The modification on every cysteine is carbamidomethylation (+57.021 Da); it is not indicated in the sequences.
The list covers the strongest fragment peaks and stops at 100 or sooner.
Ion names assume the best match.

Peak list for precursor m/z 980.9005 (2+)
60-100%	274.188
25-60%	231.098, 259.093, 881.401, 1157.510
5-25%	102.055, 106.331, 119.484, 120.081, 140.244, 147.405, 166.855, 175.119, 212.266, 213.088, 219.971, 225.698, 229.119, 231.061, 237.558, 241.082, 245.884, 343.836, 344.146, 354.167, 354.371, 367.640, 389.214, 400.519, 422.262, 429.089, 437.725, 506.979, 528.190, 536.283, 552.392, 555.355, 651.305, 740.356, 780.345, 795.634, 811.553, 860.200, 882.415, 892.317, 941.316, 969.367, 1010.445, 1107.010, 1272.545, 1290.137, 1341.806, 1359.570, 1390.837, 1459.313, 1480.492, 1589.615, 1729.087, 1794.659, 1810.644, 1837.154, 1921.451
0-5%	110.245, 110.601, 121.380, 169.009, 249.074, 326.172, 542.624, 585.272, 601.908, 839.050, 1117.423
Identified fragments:
102.055: a1
120.081: F immonium
175.119: y1
229.119: internal LD
231.061: internal DD
231.098: a2
241.082: b2-H2O
259.093: b2
274.188: y2
344.146: internal LDD
354.167: b3-H2O
389.214: y3
536.283: y4
651.305: y5
780.345: y6
881.401: y7
1010.445: y8
1157.510: y9
1272.545: y10
1359.570: y11
1589.615: y13
Likeliest peptide: EELDDSDFETEDFDVR (near certain)
Chemical formula: C82H117N19O37
Precursor error: +0.3 ppm
Explained intensity: 59%
Source protein: Catenin alpha-1 (CTNNA1, P35221)
Taxon: Homo sapiens
Observed mass: 1959.786 Da

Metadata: The analysed material came from Homo sapiens. Conditions of this sample: clinical group: histologically normal; time: adult; material: adrenal gland; extract: basic reversed-phase peptide fractionation; method: basic reversed-phase fractionation, LTQ Orbitrap Velos; fraction: 30. Fragmentation was done with HCD.